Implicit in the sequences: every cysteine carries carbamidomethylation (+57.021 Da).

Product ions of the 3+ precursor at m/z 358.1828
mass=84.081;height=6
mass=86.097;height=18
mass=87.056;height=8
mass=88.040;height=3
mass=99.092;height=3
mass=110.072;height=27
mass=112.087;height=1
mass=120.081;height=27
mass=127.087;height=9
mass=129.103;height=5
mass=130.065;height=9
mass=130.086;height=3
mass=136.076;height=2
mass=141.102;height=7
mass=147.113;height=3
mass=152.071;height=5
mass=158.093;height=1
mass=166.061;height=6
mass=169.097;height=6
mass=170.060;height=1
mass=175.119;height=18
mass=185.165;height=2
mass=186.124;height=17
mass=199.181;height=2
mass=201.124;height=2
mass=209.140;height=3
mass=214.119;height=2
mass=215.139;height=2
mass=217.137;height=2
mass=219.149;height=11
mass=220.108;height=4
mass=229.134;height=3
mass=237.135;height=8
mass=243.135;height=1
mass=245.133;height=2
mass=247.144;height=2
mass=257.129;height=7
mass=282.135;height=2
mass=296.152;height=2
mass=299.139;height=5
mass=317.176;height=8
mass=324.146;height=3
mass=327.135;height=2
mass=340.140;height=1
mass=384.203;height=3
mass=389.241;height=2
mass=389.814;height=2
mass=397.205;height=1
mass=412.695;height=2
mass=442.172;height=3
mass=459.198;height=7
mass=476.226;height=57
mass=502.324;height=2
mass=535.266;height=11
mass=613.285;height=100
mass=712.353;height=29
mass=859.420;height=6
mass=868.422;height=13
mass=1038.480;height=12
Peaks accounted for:
ion	m/z
y1 +R	175.12
y3 +WD	476.23
y4 +H	613.29
y5 +V	712.35
y6 +F	859.42
b2 +NV	214.12
y1-NH3	158.09
y3-NH3	459.20
a1	87.06
a2	186.12
internal VH-CO	209.14
internal VF-CO	219.15
internal VH	237.14
internal VF	247.14
internal HW-CO	296.15
internal HW	324.15
internal FVH	384.20
imm. D	88.04
imm. H	110.07
imm. R-NH3	112.09
imm. F	120.08
Call: NVFVHWDR (99%)
PTMs: none; Explained intensity: 66%; Bonds covered: 5 of 7; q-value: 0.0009

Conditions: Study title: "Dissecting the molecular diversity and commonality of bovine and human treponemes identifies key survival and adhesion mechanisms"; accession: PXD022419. Experimental condition: organism: Treponema phagedenis; material: cell pellet. Digestion of the proteins employed trypsin. Acquired on Q Exactive.